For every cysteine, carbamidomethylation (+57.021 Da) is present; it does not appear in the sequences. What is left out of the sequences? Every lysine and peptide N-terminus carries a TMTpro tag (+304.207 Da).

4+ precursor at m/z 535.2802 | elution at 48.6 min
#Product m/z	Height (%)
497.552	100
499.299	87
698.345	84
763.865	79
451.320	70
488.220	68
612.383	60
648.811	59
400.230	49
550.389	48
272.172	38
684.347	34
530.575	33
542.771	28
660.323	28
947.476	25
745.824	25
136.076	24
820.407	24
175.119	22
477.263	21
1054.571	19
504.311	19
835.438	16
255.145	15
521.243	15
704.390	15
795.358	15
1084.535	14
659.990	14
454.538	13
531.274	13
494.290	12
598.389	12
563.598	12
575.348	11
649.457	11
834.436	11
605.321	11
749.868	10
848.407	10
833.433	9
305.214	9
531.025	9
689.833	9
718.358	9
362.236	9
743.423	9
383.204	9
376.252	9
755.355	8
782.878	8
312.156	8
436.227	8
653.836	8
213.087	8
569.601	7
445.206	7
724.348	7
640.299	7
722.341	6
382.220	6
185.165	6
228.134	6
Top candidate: GDQENVHPDVMLVQPR (99%)
Molecular formula: C85[13C]7H149N25[15N]2O29S
Precursor error: +0.3 ppm
Matched intensity: 52%
Cleavages seen: 13 of 15
Interpreted peaks:
ion	m/z
y1	175.119
PD internal	213.087
VQ internal	228.134
y2-NH3	255.145
y2	272.172
tag ion	305.214
PDV internal	312.156
b1	362.236
y3-H2O	382.220
y3-NH3	383.204
y3	400.230
b2	477.263
y4	499.299
p-NH3++++	531.025
p-NH3++++ 13C	531.274
b7++	542.771
b3	605.321
y5	612.383
b9-NH3++	640.299
b9++	648.811
b10-NH3++	689.833
b10++	698.345
y6	743.423
b11-NH3++	755.355
b11++	763.865
b12++	820.407
b5	848.407
b6	947.476
y9	1054.571
b7	1084.535

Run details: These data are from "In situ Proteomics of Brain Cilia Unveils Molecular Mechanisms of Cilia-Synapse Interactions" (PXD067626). Species of origin: Mus musculus. Conditions of this sample: extract: streptavidin-enriched biotinylated proteins; fraction: fraction 3. Proteolysis was carried out with trypsin. The fragmentation method was HCD.